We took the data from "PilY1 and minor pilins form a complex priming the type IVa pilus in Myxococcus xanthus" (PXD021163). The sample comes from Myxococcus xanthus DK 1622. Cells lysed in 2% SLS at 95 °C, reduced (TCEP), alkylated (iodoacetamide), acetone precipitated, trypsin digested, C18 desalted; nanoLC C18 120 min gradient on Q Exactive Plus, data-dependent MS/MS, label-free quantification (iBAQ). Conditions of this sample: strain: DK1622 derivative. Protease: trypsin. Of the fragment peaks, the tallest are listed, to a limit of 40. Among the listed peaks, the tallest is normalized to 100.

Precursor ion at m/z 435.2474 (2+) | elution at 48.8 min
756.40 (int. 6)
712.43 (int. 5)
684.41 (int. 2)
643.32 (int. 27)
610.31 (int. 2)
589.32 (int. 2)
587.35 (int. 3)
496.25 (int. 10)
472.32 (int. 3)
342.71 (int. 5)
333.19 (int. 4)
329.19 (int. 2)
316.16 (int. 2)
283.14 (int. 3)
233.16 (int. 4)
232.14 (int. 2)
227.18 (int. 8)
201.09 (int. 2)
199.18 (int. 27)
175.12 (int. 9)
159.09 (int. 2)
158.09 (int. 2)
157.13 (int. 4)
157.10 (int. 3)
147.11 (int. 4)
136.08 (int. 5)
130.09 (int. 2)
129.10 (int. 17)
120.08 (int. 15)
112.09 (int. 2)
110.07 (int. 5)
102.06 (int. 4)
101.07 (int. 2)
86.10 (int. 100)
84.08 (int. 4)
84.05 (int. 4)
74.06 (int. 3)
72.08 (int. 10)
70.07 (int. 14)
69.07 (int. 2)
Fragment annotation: 175.12 [y1 +R], 232.14 [y2 +G], 333.19 [y3 +T], 496.25 [y4 +Y], 643.32 [y5 +F], 756.40 [y6 +L], 227.18 [b2 +IL], 158.09 [y1-NH3], 316.16 [y3-NH3], 199.18 [a2], 74.06 [T immonium], 86.10 [L/I immonium], 112.09 [R-NH3 immonium], 120.08 [F immonium], 136.08 [Y immonium]
Candidate sequences:
1) ILFYTGR (confidence 99%)
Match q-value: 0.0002
Source protein: Elongation factor G 1 (fusA1, Q1D9P5)
Residues: 30-36
Species: Myxococcus xanthus